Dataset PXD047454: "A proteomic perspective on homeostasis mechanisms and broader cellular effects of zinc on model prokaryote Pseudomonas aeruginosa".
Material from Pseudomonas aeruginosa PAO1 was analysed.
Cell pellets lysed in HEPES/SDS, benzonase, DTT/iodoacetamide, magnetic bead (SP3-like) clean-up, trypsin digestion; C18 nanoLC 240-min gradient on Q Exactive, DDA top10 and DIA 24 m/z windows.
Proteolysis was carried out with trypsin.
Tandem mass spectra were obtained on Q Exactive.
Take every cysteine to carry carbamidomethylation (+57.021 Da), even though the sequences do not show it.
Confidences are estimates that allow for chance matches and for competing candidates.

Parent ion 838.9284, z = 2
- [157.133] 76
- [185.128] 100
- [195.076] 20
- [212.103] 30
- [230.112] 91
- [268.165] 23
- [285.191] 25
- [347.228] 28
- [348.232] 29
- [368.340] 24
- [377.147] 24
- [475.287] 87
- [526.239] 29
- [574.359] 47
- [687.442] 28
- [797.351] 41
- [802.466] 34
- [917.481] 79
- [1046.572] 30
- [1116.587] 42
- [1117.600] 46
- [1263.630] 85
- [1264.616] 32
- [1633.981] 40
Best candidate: ALTQM(+15.99)AQDDIVQTVK, 0.99
Mods: oxidation on M5
Formula: C70H121N19O26S
Theoretical neutral mass: 1675.8451 Da
Backbone bonds with an ion: 8 of 14
Organism: Pseudomonas aeruginosa
Precursor neutral mass: 1675.842 Da
Stretches of unproven order: A1-L2, T3-Q4, A6-D8, T13-K15
Assignments: 157.133 (a2+); 185.128 (b2+); 212.103 (internal TQ-H2O); 230.112 (internal TQ); 268.165 (b3-H2O+); 347.228 (y3+); 377.147 (internal TQM(+15.99)); 475.287 (y4+); 574.359 (y5+); 687.442 (y6+); 802.466 (y7+); 1116.587 (y10+); 1117.600 (y10+ isotope); 1263.630 (y11+)